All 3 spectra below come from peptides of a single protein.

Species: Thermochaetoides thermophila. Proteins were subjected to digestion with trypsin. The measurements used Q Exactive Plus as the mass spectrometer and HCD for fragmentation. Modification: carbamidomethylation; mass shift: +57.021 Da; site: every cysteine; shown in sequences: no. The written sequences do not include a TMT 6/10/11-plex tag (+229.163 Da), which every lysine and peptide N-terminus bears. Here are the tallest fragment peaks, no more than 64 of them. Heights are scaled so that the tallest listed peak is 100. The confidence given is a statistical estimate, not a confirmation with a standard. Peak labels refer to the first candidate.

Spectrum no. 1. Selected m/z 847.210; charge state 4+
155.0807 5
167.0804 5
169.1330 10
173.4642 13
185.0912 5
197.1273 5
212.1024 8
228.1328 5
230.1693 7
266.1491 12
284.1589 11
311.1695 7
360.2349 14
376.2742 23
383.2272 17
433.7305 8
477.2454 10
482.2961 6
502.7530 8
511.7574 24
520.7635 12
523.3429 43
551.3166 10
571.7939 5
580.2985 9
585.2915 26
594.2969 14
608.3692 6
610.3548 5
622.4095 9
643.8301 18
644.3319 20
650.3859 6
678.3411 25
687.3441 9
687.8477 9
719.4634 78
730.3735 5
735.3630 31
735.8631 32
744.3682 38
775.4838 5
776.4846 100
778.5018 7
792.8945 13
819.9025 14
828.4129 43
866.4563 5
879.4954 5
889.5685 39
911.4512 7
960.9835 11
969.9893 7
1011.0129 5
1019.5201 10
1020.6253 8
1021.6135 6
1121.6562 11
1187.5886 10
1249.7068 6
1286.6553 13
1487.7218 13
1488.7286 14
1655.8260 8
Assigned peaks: y(1) at 376.27, y(2) at 523.34, y(3) at 622.41, y(4) at 719.46, y(4)++ at 360.23, y(5) at 776.48, y(6) at 889.57, y(8) at 1121.66, y(9) at 1249.71, b(3) at 608.37, b(5) at 866.46, b(5)++ at 433.73, b(6)++ at 477.25, b(7)++ at 520.76, b(8) at 1187.59, b(8)++ at 594.30, b(9) at 1286.66, b(9)++ at 643.83, b(10)++ at 687.34, b(11) at 1487.72, b(11)++ at 744.37, b(12)++ at 792.89, b(13) at 1655.83, b(13)++ at 828.41, b(16)++ at 969.99, b(17)++ at 1019.52, b(7)-H2O++ at 511.76, b(8)-H2O++ at 585.29, b(10)-H2O++ at 678.34, b(11)-H2O++ at 735.36, b(13)-NH3++ at 819.90, b(15)-H2O++ at 911.45, b(16)-H2O++ at 960.98, b(17)-NH3++ at 1011.01, GP internal at 155.08, PS-H2O internal at 167.08, PV-CO internal at 169.13, PS internal at 185.09, PV internal at 197.13, NP internal at 212.10, VQ internal at 228.13, PAP internal at 266.15, PSV internal at 284.16, PSVV internal at 383.23, PSVVV internal at 482.30, PAPSVV internal at 551.32, PSVVVQ internal at 610.35, whole tag at 230.17, b(9)++ iso1 at 644.33, b(10)++ iso1 at 687.85, b(11)-H2O++ iso1 at 735.86, b(11) iso1 at 1488.73
Peptide call: QLHEESSFVSNPAPSVVVQTMLGPVFK (prob. 98%)

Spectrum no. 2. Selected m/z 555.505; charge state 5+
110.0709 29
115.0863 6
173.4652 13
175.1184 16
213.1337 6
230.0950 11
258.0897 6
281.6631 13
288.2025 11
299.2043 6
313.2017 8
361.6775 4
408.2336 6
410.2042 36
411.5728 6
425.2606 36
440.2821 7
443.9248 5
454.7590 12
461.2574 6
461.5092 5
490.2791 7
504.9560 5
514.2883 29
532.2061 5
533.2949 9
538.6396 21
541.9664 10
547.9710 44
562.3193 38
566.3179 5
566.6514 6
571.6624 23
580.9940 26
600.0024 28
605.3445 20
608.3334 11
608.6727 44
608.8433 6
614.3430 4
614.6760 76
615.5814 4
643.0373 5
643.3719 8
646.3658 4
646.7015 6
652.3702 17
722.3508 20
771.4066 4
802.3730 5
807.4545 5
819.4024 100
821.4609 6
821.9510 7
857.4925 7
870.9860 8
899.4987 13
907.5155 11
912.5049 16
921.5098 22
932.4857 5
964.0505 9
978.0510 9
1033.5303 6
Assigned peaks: y(1) at 175.12, y(2) at 288.20, y(3) at 425.26, y(3)++ at 213.13, y(4) at 562.32, y(4)++ at 281.66, y(5) at 722.35, y(5)++ at 361.68, y(6) at 819.40, y(6)++ at 410.20, y(7) at 932.49, y(8) at 1033.53, y(13)++ at 771.41, b(4)++ at 313.20, b(7)++ at 454.76, b(8)++ at 490.28, b(10)+++ at 411.57, b(11)+++ at 443.92, b(13)+++ at 514.29, b(14)+++ at 547.97, b(15)++ at 870.99, b(15)+++ at 580.99, b(16)++ at 921.51, b(16)+++ at 614.68, b(17)++ at 978.05, b(17)+++ at 652.37, y(3)-NH3 at 408.23, y(6)-NH3 at 802.37, b(2)-NH3 at 440.28, b(16)-H2O++ at 912.50, PC-CO internal at 230.10, PC internal at 258.09, PCHH internal at 532.21, immonium H at 110.07
Peptide call: RAPAPGEAPRPPNTVTIPCHHIR (prob. 99%)

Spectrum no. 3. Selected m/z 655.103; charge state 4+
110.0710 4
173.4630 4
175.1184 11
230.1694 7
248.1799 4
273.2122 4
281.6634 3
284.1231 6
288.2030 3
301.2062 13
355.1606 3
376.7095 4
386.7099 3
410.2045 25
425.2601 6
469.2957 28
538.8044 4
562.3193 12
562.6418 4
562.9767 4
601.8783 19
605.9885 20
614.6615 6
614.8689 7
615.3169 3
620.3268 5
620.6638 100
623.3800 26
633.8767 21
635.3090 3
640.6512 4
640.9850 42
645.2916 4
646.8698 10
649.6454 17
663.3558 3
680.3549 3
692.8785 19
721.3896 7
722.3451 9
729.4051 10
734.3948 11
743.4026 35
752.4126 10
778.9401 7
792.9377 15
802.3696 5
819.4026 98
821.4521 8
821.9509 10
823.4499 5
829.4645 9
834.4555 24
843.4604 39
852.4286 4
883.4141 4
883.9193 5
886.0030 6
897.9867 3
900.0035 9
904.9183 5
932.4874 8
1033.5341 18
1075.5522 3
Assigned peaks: y(1) at 175.12, y(2) at 288.20, y(3) at 425.26, y(4) at 562.32, y(4)++ at 281.66, y(5) at 722.35, y(6) at 819.40, y(6)++ at 410.20, y(7) at 932.49, y(8) at 1033.53, y(15)++ at 897.99, b(1) at 301.21, b(3) at 469.30, b(6) at 752.41, b(7) at 823.45, b(9)++ at 538.80, b(12)++ at 692.88, b(13)++ at 743.40, b(14)++ at 792.94, b(15)++ at 843.46, b(16)++ at 900.00, y(6)-NH3 at 802.37, b(6)-H2O at 734.39, b(15)-H2O++ at 834.46, a(1) at 273.21, PGE internal at 284.12, APGE internal at 355.16, PCHHI internal at 645.29, PRPPNT internal at 663.36, immonium H at 110.07, whole tag at 230.17
Peptide call: APAPGEAPRPPNTVTIPCHHIR (prob. 99%)

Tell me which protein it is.
Putative woronin body protein (CTHT_0014000, G0S1L2, Chaetomium thermophilum).

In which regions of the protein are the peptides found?
RAPAPGEAPRPPNTVTIPCHHIR (369-391), APAPGEAPRPPNTVTIPCHHIR (370-391), QLHEESSFVSNPAPSVVVQTMLGPVFK (428-454).

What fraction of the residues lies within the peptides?
Coverage: 50 of 527 residues, 9%.